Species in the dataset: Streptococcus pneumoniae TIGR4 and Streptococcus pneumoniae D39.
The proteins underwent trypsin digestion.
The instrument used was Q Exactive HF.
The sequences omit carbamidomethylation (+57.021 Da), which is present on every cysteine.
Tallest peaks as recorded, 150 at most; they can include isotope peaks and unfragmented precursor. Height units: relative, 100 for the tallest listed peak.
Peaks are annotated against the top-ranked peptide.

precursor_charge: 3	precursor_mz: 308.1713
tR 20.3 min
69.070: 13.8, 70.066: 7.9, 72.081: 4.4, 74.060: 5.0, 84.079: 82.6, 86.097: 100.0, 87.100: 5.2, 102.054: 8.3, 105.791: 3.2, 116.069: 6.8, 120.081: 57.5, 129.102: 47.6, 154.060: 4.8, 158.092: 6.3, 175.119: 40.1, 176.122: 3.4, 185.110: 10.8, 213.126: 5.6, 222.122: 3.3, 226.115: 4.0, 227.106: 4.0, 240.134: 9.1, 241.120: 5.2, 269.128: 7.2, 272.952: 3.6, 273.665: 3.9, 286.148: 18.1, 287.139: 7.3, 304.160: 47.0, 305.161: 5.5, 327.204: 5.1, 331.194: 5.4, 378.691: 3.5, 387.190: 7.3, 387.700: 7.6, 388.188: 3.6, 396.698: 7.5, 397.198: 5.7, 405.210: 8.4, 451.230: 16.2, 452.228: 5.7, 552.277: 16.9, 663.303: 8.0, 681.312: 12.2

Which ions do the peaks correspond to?
175.119 = y1 | 304.160 = y2 | 451.230 = y3 | 226.115 = y3^2+ | 552.277 = y4 | 681.312 = y5 | 405.210 = y6^2+ | 158.092 = y1-NH3 | 286.148 = y2-H2O | 287.139 = y2-NH3 | 663.303 = y5-H2O | 396.698 = y6-NH3^2+ | 74.060 = Imm-T | 86.097 = Imm-L/I | 102.054 = Imm-E | 120.081 = Imm-F | 87.100 = Imm-L/I M+1 | 176.122 = y1 M+1 | 305.161 = y2 M+1 | 397.198 = y6-NH3^2+ M+1

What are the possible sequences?
* IKETFER - 99%